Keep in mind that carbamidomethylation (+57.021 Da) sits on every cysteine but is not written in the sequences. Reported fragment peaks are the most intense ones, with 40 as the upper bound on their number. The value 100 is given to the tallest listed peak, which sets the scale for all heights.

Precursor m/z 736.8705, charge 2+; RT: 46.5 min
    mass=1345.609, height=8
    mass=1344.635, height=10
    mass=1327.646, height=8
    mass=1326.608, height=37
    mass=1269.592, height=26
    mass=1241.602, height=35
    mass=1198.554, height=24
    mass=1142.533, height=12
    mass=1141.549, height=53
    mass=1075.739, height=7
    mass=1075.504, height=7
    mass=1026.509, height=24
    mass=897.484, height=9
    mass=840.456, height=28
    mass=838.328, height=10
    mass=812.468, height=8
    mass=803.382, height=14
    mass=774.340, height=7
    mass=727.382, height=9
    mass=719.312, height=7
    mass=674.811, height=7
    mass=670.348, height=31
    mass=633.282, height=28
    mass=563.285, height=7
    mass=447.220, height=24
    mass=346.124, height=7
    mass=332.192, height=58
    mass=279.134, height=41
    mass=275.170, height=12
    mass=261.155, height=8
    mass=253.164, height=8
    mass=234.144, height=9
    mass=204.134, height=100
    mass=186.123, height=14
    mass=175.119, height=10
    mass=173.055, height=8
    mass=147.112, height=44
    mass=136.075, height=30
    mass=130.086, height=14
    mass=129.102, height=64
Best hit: LREAAEGLGEDGAGK - 99%
Mods: none
Formula: C60H101N19O24
Calculated mass: 1471.7267 Da
Bonds covered: 9 of 14
Protein match: Capping protein inhibiting regulator of actin like (Cracdl, E9Q3M9)
Location: 11-25
Labelled peaks:
147.112 y1+
204.134 y2+
275.170 y3+
332.192 y4+
447.220 y5+
633.282 y7+
803.382 y9+
670.348 b6+
727.382 b7+
840.456 b8+
897.484 b9+
1026.509 b10+
1141.549 b11+
1198.554 b12+
1269.592 b13+
1326.608 b14+
129.102 y1-H2O+
130.086 y1-NH3+
186.123 y2-H2O+
253.164 b2-NH3+
1241.602 a13+
173.055 internal DG

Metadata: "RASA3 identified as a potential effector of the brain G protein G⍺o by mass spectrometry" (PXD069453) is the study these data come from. Derived from Mus musculus. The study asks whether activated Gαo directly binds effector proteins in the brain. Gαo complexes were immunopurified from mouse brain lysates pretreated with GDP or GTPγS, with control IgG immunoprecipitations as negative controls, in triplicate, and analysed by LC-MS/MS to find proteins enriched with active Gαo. Whole brain lysate pretreated with GDP or GTPγS; anti-Gαo or control IgG crosslinked-bead IP; short SDS-PAGE gel plug, in-gel trypsin digestion; nanoACQUITY UPLC C18, Q Exactive Plus DDA HCD. Sample details: material: whole brain lysate immunoprecipitate; treatment: control IgG IP; extract: gel plug in-gel tryptic digest. Proteins were cut into peptides with trypsin. The instrument was Q Exactive Plus, and the fragmentation method was HCD.